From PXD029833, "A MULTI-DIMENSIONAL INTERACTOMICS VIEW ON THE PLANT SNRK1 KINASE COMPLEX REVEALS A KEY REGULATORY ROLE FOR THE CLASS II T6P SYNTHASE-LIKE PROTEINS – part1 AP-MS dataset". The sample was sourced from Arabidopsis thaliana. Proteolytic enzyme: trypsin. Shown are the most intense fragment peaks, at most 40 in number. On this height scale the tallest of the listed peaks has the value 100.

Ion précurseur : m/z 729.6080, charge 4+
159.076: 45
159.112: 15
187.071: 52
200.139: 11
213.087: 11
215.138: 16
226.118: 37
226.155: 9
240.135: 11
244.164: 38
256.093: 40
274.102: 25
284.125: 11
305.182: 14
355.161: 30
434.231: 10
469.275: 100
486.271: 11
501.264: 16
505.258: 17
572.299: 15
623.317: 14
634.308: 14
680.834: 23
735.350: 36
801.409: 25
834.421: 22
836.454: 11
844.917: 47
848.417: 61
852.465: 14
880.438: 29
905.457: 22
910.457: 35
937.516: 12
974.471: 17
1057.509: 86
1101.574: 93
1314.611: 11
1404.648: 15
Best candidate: DASVETAKPDAAASGEGEKPVAVTEAEGTK
Est. probability: 0.99
Modifications: none
Elemental formula: C121H199N33O50
Theoretical neutral mass: 2914.4044 Da
Error: -0.5 ppm
Backbone bonds with an ion: 15 of 29
Residues the ladder does not order: D1-A2, E5-K8, P9-A12, G15-K19, P20-V21, G28-K30
Marked peaks: 159.076 = a2 | 187.071 = b2 | 200.139 = internal AK | 213.087 = internal PD | 226.155 = internal KP | 256.093 = b3-H2O | 274.102 = b3 | 284.125 = internal PDA | 305.182 = y3 | 355.161 = b4-H2O | 434.231 = y4 | 505.258 = y5 | 634.308 = y6 | 735.350 = y7 | 801.409 = y16(2+) | 834.421 = y8 | 844.917 = y17(2+) | 848.417 = y26(3+) | 880.438 = y18(2+) | 905.457 = y9 | 910.457 = y28(3+) | 1057.509 = y22(2+) | 1101.574 = y11 | 1314.611 = b14